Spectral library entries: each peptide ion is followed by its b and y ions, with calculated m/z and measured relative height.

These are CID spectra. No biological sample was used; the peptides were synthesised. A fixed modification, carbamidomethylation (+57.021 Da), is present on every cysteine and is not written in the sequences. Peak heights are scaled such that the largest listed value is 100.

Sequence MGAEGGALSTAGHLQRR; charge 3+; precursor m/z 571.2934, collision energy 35
166.114 ... 1% [y2++], 175.119 ... 1% [y1+], 189.069 ... 5% [b2+]
260.106 ... 9% [b3+], 286.685 ... 1% [y4++], 355.214 ... 1% [y5++]
383.725 ... 1% [y6++], 389.149 ... 9% [b4+], 446.170 ... 2% [b5+]
459.279 ... 1% [y3+], 469.768 ... 2% [y8++], 503.192 ... 1% [b6+]
513.284 ... 8% [y9++], 569.826 ... 1% [y10++], 605.344 ... 6% [y11++]
627.301 ... 1% [b14++], 633.855 ... 24% [y12++], 662.366 ... 93% [y13++]
687.313 ... 1% [b8+], 691.330 ... 1% [b15++], 709.422 ... 1% [y5+]
726.887 ... 27% [y14++], 762.406 ... 42% [y15++], 766.443 ... 1% [y6+]
769.381 ... 1% [b16++], 774.345 ... 1% [b9+], 790.916 ... 100% [y16++]
837.480 ... 1% [y7+], 875.393 ... 1% [b10+], 938.528 ... 1% [y8+]
946.430 ... 1% [b11+], 1025.560 ... 1% [y9+], 1140.510 ... 1% [b13+]

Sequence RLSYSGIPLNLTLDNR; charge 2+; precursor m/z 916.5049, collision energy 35
270.192 ... 1% [b2+], 289.162 ... 33% [y2+], 357.224 ... 2% [b3+]
404.189 ... 2% [y3+], 479.769 ... 1% [y8++], 494.285 ... 2% [b9++]
517.273 ... 3% [y4+], 520.288 ... 4% [b4+], 528.296 ... 3% [y9++]
551.306 ... 1% [b10++], 607.320 ... 5% [b5+], 613.349 ... 4% [y11++]
618.321 ... 4% [y5+], 658.372 ... 3% [b12++], 664.341 ... 6% [b6+]
731.405 ... 5% [y6+], 738.396 ... 6% [y13++], 777.425 ... 31% [b7+]
781.912 ... 6% [y14++], 829.449 ... 11% [b15++], 838.454 ... 8% [y15++]
845.448 ... 8% [y7+], 874.478 ... 20% [b8+], 958.532 ... 3% [y8+]
987.562 ... 7% [b9+], 1055.584 ... 22% [y9+], 1101.605 ... 8% [b10+]
1168.668 ... 3% [y10+], 1214.689 ... 10% [b11+], 1225.690 ... 7% [y11+]
1312.722 ... 4% [y12+], 1315.737 ... 5% [b12+], 1428.821 ... 6% [b13+]
1475.785 ... 3% [y13+], 1543.848 ... 100% [b14+], 1562.817 ... 3% [y14+]
1657.891 ... 11% [b15+], 1675.901 ... 5% [y15+]

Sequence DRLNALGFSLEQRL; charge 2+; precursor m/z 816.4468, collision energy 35
272.135 ... 1% [b2+], 288.203 ... 1% [y2+], 385.219 ... 1% [b3+]
416.262 ... 17% [y3+], 444.240 ... 1% [b8++], 446.748 ... 1% [y7++]
475.259 ... 1% [y8++], 487.756 ... 1% [b9++], 499.262 ... 2% [b4+]
544.298 ... 1% [b10++], 545.304 ... 2% [y4+], 567.319 ... 1% [y10++]
570.299 ... 3% [b5+], 608.820 ... 1% [b11++], 624.341 ... 1% [y11++]
658.388 ... 2% [y5+], 683.383 ... 4% [b6+], 740.405 ... 2% [b7+]
745.420 ... 4% [y6+], 750.900 ... 17% [b13++], 758.933 ... 100% [y13++]
887.473 ... 5% [b8+], 892.489 ... 3% [y7+], 949.510 ... 12% [y8+]
974.505 ... 2% [b9+], 1062.594 ... 7% [y9+], 1087.589 ... 4% [b10+]
1133.631 ... 3% [y10+], 1216.632 ... 23% [b11+], 1247.674 ... 3% [y11+]
1344.691 ... 2% [b12+], 1360.758 ... 3% [y12+]

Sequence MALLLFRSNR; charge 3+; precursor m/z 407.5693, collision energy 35
145.085 ... 1% [y2++], 175.119 ... 12% [y1+], 203.085 ... 11% [b2+]
266.651 ... 1% [y4++], 289.162 ... 2% [y2+], 316.169 ... 5% [b3+]
340.185 ... 4% [y5++], 376.194 ... 3% [y3+], 396.727 ... 11% [y6++]
423.257 ... 1% [b7++], 429.253 ... 1% [b4+], 453.269 ... 20% [y7++]
509.811 ... 100% [y8++], 532.295 ... 1% [y4+], 542.337 ... 1% [b5+]
545.330 ... 93% [y9++], 689.405 ... 1% [b6+], 845.507 ... 1% [b7+]
932.539 ... 1% [b8+]

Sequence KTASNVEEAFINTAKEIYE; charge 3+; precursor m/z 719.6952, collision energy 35
230.150 ... 1% [b2+], 301.169 ... 1% [b6++], 301.187 ... 1% [b3+]
311.124 ... 12% [y2+], 341.176 ... 1% [y5++], 365.690 ... 1% [b7++]
388.219 ... 1% [b4+], 424.208 ... 1% [y3+], 427.219 ... 1% [y7++]
430.211 ... 1% [b8++], 465.730 ... 1% [b9++], 484.240 ... 1% [y8++]
502.262 ... 1% [b5+], 539.264 ... 1% [b10++], 540.782 ... 1% [y9++]
553.250 ... 1% [y4+], 595.806 ... 2% [b11++], 601.330 ... 1% [b6+]
614.316 ... 1% [y10++], 649.835 ... 1% [y11++], 652.828 ... 1% [b12++]
681.345 ... 2% [y5+], 703.352 ... 3% [b13++], 738.870 ... 1% [b14++]
752.383 ... 2% [y6+], 802.918 ... 2% [b15++], 828.412 ... 1% [y14++]
853.430 ... 1% [y7+], 859.416 ... 1% [b8+], 867.439 ... 12% [b16++]
885.433 ... 1% [y15++], 923.981 ... 100% [b17++], 930.453 ... 1% [b9+]
964.468 ... 1% [y17++], 967.473 ... 2% [y8+], 1005.513 ... 37% [b18++]
1014.992 ... 1% [y18++], 1077.521 ... 1% [b10+], 1080.557 ... 1% [y9+]
1190.605 ... 1% [b11+], 1227.626 ... 1% [y10+], 1298.663 ... 1% [y11+]
1304.648 ... 1% [b12+], 1405.696 ... 1% [b13+], 1476.733 ... 1% [b14+]

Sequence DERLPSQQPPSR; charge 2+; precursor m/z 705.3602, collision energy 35
245.077 ... 1% [b2+], 262.151 ... 1% [y2+], 359.204 ... 1% [y3+]
400.206 ... 1% [y7++], 401.178 ... 2% [b3+], 448.733 ... 1% [y8++]
456.257 ... 4% [y4+], 477.736 ... 1% [b8++], 505.275 ... 1% [y9++]
514.262 ... 1% [b4+], 526.262 ... 1% [b9++], 574.788 ... 1% [b10++]
583.325 ... 9% [y10++], 611.315 ... 1% [b5+], 647.847 ... 100% [y11++]
698.347 ... 1% [b6+], 712.374 ... 1% [y6+], 799.406 ... 1% [y7+]
826.405 ... 1% [b7+], 896.458 ... 8% [y8+], 954.464 ... 4% [b8+]
1009.543 ... 3% [y9+], 1051.517 ... 1% [b9+], 1148.569 ... 1% [b10+]
1165.644 ... 1% [y10+], 1235.601 ... 1% [b11+], 1294.686 ... 1% [y11+]